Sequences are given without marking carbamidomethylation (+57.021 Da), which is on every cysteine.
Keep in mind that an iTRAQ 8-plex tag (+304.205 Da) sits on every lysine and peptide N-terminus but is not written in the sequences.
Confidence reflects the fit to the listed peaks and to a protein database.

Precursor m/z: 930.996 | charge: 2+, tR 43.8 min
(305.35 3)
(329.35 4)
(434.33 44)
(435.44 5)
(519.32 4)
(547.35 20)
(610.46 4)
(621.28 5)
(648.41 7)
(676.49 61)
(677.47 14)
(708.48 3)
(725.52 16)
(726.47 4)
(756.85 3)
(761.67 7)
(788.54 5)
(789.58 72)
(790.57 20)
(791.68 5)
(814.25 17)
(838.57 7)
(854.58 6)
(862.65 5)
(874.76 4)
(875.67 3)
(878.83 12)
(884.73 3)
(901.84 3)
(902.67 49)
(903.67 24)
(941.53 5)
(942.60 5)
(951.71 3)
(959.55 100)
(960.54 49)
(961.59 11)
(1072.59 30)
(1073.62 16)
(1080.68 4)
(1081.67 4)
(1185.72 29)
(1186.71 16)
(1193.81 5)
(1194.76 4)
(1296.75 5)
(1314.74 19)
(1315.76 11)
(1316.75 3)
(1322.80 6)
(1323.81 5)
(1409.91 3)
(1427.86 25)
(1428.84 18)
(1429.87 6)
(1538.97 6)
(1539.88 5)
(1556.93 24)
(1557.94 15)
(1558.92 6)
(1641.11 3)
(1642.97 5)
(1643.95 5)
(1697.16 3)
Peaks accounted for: y5 621.28, y8 959.55, y9 1072.59, y10 1185.72, y11 1314.74, y12 1427.86, b1 434.33, b2 547.35, b3 676.49, b4 789.58, b5 902.67, b11^2 814.25, b12^2 878.83, y8-H2O 941.53, y8-NH3 942.60, y11-H2O 1296.75, y12-H2O 1409.91, b5-H2O 884.73, a2 519.32, a3 648.41, a4 761.67, a5 874.76, b1 isotope 435.44, b3 isotope 677.47, b4 isotope 790.57, b5 isotope 903.67, y8 isotope 960.54, y9 isotope 1073.62, y10 isotope 1186.71, y11 isotope 1315.76, y12 isotope 1428.84
Plausible peptides:
- ELEIIPLQRDDES, 0.99
Modified residues: only the fixed ones | Formula: C73[13C]7H133N20[15N]O29 | Theoretical neutral mass: 1859.9783 Da | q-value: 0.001 | From protein: Inositol monophosphatase 1 (Impa1, P97697) | Residues: 265-277

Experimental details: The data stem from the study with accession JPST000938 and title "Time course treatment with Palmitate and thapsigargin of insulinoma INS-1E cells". The sample originates from Rattus rattus. Sample conditions: material: INS-1E insulinoma cells; strain: INS-1E. Proteolysis: trypsin. The measurements used LTQ Orbitrap Velos as the mass spectrometer and CID for fragmentation. Fragment tolerance: 0.5 m/z.